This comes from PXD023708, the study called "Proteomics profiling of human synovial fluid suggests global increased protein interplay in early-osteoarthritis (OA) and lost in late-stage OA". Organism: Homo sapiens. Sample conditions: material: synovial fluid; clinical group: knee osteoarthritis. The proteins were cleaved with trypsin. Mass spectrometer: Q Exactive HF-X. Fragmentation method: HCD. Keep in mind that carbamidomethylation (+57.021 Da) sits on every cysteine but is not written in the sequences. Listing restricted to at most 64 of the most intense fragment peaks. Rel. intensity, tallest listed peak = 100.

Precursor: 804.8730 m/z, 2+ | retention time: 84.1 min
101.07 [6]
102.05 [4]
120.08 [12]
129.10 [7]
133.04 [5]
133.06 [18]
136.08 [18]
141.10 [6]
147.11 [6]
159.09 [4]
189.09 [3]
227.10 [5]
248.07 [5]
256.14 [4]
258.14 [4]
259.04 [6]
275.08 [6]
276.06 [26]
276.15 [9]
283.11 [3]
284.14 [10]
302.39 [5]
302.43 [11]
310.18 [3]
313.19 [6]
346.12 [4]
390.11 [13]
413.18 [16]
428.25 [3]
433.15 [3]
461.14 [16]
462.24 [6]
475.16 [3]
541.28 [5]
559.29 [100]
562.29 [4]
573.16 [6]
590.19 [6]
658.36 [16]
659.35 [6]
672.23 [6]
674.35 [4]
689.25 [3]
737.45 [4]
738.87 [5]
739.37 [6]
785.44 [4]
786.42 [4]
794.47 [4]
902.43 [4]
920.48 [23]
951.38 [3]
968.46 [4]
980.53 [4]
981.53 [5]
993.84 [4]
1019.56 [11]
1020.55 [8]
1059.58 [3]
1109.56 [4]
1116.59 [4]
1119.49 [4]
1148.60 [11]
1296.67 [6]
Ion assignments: 147.11: y1; 276.15: y2; 462.24: y3; 559.29: y4; 658.36: y5; 920.48: y7; 1019.56: y8; 1148.60: y9; 276.06: b2; 390.11: b3; 461.14: b4; 590.19: b5; 951.38: b8; 129.10: y1-H2O; 258.14: y2-H2O; 541.28: y4-H2O; 573.16: b5-NH3; 672.23: b6-NH3; 248.07: a2; 433.15: a4; 256.14: internal PW-CO; 275.08: internal CN; 284.14: internal PW; 346.12: internal CNA; 413.18: internal PWE; 475.16: internal CNAE; 102.05: immonium E; 133.04: immonium C(cam); 136.08: immonium Y; 159.09: immonium W
Best match: DCNAEVYVVPWEK
Conf.: near certain
Could also be: n/a
Modified residues: only the fixed ones; Molecular formula: C72H105N17O23S; Calculated mass: 1607.7290 Da; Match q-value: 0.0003; Source protein: Kininogen-1 (KNG1, P01042); Position in protein: 350-362; Neutral mass: 1607.731 Da; Specificity: one end was not made by the enzyme; Order not shown by the fragments: D1-C2, Y7-V8